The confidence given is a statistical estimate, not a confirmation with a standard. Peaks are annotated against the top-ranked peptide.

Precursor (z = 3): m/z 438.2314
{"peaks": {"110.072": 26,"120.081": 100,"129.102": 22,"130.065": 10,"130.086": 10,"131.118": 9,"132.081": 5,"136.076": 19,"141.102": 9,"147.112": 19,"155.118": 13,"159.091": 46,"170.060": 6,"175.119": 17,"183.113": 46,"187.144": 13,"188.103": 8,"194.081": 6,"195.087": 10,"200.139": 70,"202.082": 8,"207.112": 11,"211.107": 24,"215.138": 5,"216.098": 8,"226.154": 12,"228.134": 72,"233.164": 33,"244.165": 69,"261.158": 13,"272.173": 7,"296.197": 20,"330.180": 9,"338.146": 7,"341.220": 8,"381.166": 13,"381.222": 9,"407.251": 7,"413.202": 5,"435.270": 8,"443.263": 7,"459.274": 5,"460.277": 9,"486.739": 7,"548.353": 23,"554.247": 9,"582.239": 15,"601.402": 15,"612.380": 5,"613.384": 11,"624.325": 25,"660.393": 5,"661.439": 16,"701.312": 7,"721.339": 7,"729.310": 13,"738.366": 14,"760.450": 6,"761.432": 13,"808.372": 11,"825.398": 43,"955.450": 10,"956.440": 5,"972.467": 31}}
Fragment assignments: 147.11 y1 +K; 244.17 y2 +P; 381.22 y3 +H; 624.33 y5 +WG; 738.37 y6 +N; 825.40 y7 +S; 413.20 y7²⁺; 972.47 y8 +F; 486.74 y8²⁺; 228.13 b2 +LN; 341.22 b3 +I; 129.10 y1-H2O; 130.09 y1-NH3; 226.15 y2-H2O; 721.34 y6-NH3; 808.37 y7-NH3; 211.11 b2-NH3; 200.14 a2; 195.09 internal-GH; 202.08 internal-SN; 233.16 internal-IF-CO; 261.16 internal-IF; 381.17 internal-WGH; 110.07 immonium H; 120.08 immonium F; 159.09 immonium W
Proposed peptide: LNIFSNWGHPK
Chance of being right: 0.99
Alternative assignments: none found
Mods: none | Calculated monoisotopic mass: 1311.6724 Da | Backbone bonds with an ion: 8 of 10 | Source protein: SUN domain-containing protein 3 (SUN3, Q8TAQ9) | Residues: 330-340 | Species: Homo sapiens | Measured neutral mass: 1311.672 Da | Residues the ladder does not order: L1-N2, W7-G8

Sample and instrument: organism=Homo sapiens. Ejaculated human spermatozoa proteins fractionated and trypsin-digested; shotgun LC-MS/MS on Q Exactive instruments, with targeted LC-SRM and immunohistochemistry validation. Conditions of this sample: material: ejaculated spermatozoa. Protease used: trypsin. These are HCD spectra.